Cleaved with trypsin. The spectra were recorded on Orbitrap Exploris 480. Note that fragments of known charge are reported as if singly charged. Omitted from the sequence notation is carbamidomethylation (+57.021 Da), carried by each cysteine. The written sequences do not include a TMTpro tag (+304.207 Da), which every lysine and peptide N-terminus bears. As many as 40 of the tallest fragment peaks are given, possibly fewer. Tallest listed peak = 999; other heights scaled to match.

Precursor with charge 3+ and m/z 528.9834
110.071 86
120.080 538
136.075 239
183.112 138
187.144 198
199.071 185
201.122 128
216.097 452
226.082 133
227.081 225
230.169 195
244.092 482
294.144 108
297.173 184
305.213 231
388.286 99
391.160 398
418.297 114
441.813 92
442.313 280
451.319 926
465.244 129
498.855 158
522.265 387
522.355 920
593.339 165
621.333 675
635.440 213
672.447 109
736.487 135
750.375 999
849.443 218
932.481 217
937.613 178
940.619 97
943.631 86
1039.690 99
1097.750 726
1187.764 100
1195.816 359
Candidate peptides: {"CGVEVTLAK": "90%"}
Elemental formula: C57[13C]14H123N13[15N]4O20S
Calculated monoisotopic mass: 1583.9202 Da
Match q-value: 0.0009
Annotation:
110.071 86 ?
120.080 538 ?
136.075 239 ?
183.112 138 int(VT-H2O)
187.144 198 ?
199.071 185 ?
201.122 128 int(VT)
216.097 452 ?
226.082 133 ?
227.081 225 ?
230.169 195 ?
244.092 482 ?
294.144 108 ?
297.173 184 ?
305.213 231 whole tag
388.286 99 ?
391.160 398 ?
418.297 114 ?
441.813 92 ?
442.313 280 ?
451.319 926 y1
465.244 129 b1
498.855 158 ?
522.265 387 b2
522.355 920 y2
593.339 165 a3
621.333 675 b3
635.440 213 y3
672.447 109 ?
736.487 135 y4
750.375 999 b4
849.443 218 b5
932.481 217 b6-H2O
937.613 178 ?
940.619 97 ?
943.631 86 ?
1039.690 99 ?
1097.750 726 ?
1187.764 100 ?
1195.816 359 ?